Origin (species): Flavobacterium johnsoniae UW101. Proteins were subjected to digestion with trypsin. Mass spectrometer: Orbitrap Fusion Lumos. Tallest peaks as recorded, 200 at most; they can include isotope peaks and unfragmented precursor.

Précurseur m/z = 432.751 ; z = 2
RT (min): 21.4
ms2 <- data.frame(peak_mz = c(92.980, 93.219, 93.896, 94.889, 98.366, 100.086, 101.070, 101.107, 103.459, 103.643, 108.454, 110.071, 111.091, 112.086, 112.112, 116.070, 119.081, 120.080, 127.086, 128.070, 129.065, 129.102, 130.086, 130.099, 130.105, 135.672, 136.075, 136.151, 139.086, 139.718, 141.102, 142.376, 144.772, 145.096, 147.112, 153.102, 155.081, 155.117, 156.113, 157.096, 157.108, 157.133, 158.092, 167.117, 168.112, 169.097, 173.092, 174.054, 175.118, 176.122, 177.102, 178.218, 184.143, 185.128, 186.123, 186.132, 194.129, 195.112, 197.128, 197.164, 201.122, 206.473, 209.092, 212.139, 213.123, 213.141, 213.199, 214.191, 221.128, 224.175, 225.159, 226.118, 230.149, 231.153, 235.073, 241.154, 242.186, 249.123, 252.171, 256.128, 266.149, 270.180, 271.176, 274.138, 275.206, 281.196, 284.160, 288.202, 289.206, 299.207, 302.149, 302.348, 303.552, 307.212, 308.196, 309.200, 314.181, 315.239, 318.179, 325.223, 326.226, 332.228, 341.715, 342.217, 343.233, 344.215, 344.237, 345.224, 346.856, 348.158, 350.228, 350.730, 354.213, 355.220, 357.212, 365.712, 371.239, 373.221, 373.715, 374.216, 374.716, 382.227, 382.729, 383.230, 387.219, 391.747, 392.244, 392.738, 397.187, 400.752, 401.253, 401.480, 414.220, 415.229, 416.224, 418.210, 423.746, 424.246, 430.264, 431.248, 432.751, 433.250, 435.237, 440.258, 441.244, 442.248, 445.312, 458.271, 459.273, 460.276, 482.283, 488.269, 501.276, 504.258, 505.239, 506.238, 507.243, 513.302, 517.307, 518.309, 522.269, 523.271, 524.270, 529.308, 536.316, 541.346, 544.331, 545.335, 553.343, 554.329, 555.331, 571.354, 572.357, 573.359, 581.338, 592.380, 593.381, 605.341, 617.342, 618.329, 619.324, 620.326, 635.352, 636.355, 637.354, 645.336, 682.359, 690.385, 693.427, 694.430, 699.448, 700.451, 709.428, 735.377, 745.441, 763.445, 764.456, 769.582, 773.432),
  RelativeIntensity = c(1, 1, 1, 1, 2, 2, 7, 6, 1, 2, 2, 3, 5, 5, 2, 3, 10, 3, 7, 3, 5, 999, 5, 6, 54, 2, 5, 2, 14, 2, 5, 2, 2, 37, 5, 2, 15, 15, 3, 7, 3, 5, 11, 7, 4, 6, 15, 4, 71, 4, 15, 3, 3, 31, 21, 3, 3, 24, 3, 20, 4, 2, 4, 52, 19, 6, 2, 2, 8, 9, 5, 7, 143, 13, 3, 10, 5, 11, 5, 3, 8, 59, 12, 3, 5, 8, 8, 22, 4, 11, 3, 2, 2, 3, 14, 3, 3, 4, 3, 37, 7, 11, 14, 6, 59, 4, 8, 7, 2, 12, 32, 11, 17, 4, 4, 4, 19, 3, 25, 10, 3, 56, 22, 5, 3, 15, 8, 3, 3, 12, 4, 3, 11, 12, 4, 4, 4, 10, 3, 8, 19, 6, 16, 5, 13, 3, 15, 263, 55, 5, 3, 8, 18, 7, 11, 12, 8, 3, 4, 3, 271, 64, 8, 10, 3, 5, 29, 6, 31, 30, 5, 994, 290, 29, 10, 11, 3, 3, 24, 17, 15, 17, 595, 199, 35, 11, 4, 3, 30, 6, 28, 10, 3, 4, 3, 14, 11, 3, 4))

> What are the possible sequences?
TKLSM[Oxidation]LR [very strong]

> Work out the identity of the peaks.
immonium K 101.107; immonium R-NH3 112.086; y1-H2O 157.108; y1-NH3 158.092; y1 175.118; y1 iso1 176.122; b2-H2O 212.139; b2-NH3 213.123; b2-H2O iso1 213.141; b2 230.149; b2 iso1 231.153; y2-NH3 271.176; y2 288.202; y2 iso1 289.206; a3 315.239; y5^2 318.179; b3-H2O 325.223; b3-H2O iso1 326.226; b3 343.233; b3 iso1 344.237; int. LSM[Oxidation] 348.158; y6-CH4SO^2 350.228; y6-CH4SO^2 iso1 350.730; y3-CH4SO 371.239; y6-H2O^2 373.221; y6-NH3^2 373.715; y6-NH3^2 iso1 374.216; y6-NH3^2 iso2 374.716; y6^2 382.227; y6^2 iso1 382.729; y6^2 iso2 383.230; precursor-CH4SO^2 400.752; precursor-CH4SO^2 iso1 401.253; y3-NH3 418.210; precursor-H2O^2 423.746; b4 430.264; precursor^2 432.751; precursor^2 iso1 433.250; y3 435.237; y4-CH4SO 458.271; y4-CH4SO iso1 459.273; y4-CH4SO iso2 460.276; y4-H2O 504.258; y4-NH3 505.239; b5-CH4SO 513.302; y4 522.269; y4 iso1 523.271; y5-CH4SO 571.354; y5-CH4SO iso1 572.357; y5-CH4SO iso2 573.359; y5-H2O 617.342; y5-NH3 618.329; y5 635.352; y5 iso1 636.355; y5 iso2 637.354; b6 690.385; y6-CH4SO 699.448; y6-CH4SO iso1 700.451; y6-H2O 745.441; y6 763.445
Probable co-eluting peptide: TATFIGKK, charge 2, m/z 433.26; its peaks: y1 147.112; b2 173.092; b3 274.138; y2 275.206; y3 332.228; y4 445.312; y5 592.380; y6 693.427